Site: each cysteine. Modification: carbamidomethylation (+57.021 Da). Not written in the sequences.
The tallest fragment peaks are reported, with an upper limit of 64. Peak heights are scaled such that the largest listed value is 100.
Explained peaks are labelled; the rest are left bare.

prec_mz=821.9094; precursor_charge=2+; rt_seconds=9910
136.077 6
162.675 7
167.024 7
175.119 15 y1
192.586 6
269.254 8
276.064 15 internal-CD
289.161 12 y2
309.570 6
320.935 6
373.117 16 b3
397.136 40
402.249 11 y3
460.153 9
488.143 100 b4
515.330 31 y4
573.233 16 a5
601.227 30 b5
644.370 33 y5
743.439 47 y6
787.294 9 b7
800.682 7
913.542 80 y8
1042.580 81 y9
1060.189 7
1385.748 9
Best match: [Gln->pyro-Glu]-QTCDIEGLVELLNR, 0.99
Mods: cyclisation to pyroglutamate on the N-terminus
Formula: C69H115N19O25S
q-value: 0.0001
Species: Mus musculus

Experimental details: The sample was sourced from Mus musculus. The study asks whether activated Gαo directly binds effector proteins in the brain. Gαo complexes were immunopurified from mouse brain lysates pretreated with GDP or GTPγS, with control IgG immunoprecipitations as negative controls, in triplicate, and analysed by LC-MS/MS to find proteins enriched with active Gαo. Sample conditions: material: whole brain lysate immunoprecipitate; treatment: anti-Gαo IP, GDP; dose: 100 µM nucleotide; extract: gel plug in-gel tryptic digest. Proteins were cut into peptides with trypsin. Acquisition: HCD on Q Exactive Plus.